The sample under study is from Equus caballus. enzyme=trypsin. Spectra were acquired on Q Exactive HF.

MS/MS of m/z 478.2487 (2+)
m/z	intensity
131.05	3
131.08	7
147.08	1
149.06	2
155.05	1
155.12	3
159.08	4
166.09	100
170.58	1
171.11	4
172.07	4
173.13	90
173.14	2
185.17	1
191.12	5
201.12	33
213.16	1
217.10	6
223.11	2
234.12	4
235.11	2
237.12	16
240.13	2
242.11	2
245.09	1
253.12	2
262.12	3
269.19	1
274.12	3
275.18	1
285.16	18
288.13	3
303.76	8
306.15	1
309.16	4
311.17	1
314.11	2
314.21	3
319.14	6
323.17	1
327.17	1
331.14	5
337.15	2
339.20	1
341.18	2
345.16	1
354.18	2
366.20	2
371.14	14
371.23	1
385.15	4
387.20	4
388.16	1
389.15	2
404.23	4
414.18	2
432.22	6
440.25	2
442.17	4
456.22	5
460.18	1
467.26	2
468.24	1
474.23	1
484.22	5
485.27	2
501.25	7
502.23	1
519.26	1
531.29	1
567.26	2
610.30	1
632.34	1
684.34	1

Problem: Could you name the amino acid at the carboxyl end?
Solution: That is phenylalanine (F).

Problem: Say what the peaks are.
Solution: {"166.09": "y1", "173.13": "a2", "201.12": "b2", "285.16": "int. LGN", "237.12": "y2", "131.08": "int. SA-CO", "319.14": "int. GNF", "432.22": "int. LGNF", "217.10": "int. FS-H2O", "234.12": "int. NF-CO", "172.07": "int. GN", "171.11": "int. LG", "159.08": "int. SA", "262.12": "int. NF", "314.21": "b3", "485.27": "b5", "567.26": "y5-H2O", "235.11": "int. FS", "467.26": "b5-H2O", "632.34": "b6", "306.15": "y3-H2O", "371.23": "b4", "213.16": "int. VL", "468.24": "b5-NH3", "185.17": "int. VL-CO"}

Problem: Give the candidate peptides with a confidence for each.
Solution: TVLGNFSAF, 99%

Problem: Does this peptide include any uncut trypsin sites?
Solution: No missed cleavages.

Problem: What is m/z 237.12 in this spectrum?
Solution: m/z 237.12 is labelled y2, which refers to the last 2 residues (AF), charge 1+.